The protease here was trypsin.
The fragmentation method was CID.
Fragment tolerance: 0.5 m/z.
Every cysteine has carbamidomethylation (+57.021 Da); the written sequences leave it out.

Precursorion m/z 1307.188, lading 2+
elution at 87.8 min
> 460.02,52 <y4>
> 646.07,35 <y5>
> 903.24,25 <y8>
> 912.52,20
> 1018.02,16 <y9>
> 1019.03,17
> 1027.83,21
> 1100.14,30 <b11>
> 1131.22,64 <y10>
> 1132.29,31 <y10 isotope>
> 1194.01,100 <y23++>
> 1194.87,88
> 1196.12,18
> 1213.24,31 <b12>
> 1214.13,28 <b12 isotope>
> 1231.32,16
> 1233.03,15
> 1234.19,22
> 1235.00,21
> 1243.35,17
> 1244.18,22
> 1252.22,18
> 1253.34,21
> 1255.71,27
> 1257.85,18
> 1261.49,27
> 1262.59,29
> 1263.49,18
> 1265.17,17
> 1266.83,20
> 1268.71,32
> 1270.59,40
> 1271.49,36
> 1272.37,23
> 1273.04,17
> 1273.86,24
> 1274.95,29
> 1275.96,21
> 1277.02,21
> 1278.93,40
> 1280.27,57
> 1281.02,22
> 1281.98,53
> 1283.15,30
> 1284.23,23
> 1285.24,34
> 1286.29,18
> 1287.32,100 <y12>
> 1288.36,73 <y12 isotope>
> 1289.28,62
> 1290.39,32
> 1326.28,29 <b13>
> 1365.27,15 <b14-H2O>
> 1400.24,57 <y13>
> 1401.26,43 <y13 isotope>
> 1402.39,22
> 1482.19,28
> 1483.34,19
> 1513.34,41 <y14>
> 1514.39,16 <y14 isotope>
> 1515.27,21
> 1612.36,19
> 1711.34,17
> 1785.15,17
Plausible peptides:
- LLPTSTSEGDVIIGVLDTGVWPESK (90%)
Modified residues: none
Calculated mass: 2612.3585 Da
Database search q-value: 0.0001
Precursor neutral mass: 2612.361 Da
Order not fixed by the main ion series: P3-V11, G14-V15, T18-V20, P22-K25